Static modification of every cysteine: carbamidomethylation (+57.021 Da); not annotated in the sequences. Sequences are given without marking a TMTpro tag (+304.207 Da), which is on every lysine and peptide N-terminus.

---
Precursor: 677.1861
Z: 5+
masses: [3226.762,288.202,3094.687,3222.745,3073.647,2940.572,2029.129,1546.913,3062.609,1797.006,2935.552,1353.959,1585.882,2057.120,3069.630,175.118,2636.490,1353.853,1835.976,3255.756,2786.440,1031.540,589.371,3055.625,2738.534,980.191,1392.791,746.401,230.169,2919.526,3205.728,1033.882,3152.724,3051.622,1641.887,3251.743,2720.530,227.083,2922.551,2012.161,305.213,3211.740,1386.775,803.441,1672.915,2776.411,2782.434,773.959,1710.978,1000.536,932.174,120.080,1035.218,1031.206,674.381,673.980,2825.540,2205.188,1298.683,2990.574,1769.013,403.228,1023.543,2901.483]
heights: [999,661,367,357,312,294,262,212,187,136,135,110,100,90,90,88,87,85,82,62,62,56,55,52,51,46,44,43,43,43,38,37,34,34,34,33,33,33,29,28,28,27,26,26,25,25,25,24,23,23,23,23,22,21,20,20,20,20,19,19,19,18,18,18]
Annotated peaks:
175.118 → y1 +R
288.202 → y2 +L
403.228 → y3 +D
746.401 → y6 +TIE
1585.882 → y10
1672.915 → y11 +S
1835.976 → y12 +Y
589.371 → b2 +QR
1546.913 → b8
773.959 → b8^2+
1797.006 → b10 +YS
2057.120 → b12 +PY
2636.490 → b14 +FK
3094.687 → b18
2720.530 → b15-17
1769.013 → a10
2029.129 → a12
120.080 → imm. F
305.213 → tag ion
Candidates:
1) QRPAEIKDYSPYFKTIEDLR | probable, 90%
Calculated mass: 3380.8914 Da
Precursor error: +0.8 ppm
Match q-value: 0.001
Species: Homo sapiens
Neutral mass: 3380.894 Da
Stretches of unproven order: Q1-R2, P3-D8, P11-Y12, F13-K14, T15-E17

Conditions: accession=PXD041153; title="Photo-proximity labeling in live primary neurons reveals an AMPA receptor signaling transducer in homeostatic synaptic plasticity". The sample derives from Rattus norvegicus. Sample details: material: primary neurons. Protease used: trypsin. These spectra were measured on Orbitrap Exploris 480. These are deconvoluted peaks, so an ion of higher charge, the precursor included, can appear at its 1+ m/z.